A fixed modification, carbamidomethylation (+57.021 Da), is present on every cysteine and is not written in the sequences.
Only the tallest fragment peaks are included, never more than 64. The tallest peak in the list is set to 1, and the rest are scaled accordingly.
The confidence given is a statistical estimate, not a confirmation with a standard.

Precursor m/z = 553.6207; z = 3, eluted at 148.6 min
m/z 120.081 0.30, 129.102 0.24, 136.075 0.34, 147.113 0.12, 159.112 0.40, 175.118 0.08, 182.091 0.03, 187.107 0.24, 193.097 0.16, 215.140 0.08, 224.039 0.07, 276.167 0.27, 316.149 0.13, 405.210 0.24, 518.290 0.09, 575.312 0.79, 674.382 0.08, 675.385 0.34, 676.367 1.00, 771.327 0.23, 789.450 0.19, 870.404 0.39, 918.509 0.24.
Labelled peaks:
175.118,y1
276.167,y2
405.210,y3
518.290,y4
575.312,y5
676.367,y6
789.450,y7
771.327,b7
870.404,b8
193.097,a2
215.140,int LT
136.075,Y immonium
Possible identities: {"GYNLHDAVLTGIETR": "50%", "GYNLHDAVLTGLETR": "50%"}
I/L variants: identical fragment masses.
Measured neutral mass: 1657.840 Da

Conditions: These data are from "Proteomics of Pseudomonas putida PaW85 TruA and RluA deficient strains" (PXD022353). Derived from Pseudomonas putida KT2440. Conditions of this sample: strain: PaW85 (KT2440 isogenic); material: whole cells; genotype: rluA deletion; medium: M9 glucose + casamino acids; time: mid-log phase. Proteins were subjected to digestion with trypsin. Run on LTQ Orbitrap XL.